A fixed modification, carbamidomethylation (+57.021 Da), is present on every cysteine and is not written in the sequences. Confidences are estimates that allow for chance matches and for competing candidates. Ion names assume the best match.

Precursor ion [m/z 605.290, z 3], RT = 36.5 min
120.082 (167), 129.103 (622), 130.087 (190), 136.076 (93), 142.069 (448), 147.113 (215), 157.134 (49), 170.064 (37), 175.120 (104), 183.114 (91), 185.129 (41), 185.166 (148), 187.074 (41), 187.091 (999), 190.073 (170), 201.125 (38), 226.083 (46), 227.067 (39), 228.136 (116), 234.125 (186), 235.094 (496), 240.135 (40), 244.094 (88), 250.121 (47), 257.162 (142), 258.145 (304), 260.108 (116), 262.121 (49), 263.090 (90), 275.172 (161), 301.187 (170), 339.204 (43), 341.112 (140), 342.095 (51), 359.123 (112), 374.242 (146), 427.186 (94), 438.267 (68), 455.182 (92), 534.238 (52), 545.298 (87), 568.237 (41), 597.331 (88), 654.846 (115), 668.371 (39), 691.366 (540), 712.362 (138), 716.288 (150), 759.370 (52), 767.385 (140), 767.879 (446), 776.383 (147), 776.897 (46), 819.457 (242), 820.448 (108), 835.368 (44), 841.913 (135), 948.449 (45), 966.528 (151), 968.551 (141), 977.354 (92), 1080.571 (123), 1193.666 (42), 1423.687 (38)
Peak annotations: 120.082 is F immonium | 129.103 is y1-H2O | 130.087 is y1-NH3 | 147.113 is y1 | 228.136 is int(LN) | 234.125 is int(NF-CO) | 235.094 is a2 | 244.094 is int(QD) | 257.162 is y2-H2O | 258.145 is y2-NH3 | 260.108 is int(MQ) | 262.121 is int(NF) | 263.090 is b2 | 275.172 is y2 | 359.123 is int(QDD) | 374.242 is y3 | 597.331 is y10++ | 654.846 is y11++ | 691.366 is y6 | 712.362 is y12++ | 716.288 is b6-H2O | 767.385 is y13-H2O++ | 767.879 is y13-NH3++ | 776.383 is y13++ | 819.457 is y7 | 841.913 is y14++ | 966.528 is y8 | 1080.571 is y9 | 1193.666 is y10
Likeliest peptide: MMQDDLNFKSTEVQK
Posterior probability: 99%
Other candidates: none
Backbone bonds with an ion: 12 of 14 | Protein match: Intraflagellar transport protein 74 homolog (IFT74, Q96LB3) | Protein positions: 420-434 | Organism: Homo sapiens | Precursor neutral mass: 1812.848 Da | Order not shown by the fragments: S10-E12

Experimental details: The origin of the sample is Homo sapiens. Digested with trypsin. Ions fragmented via HCD.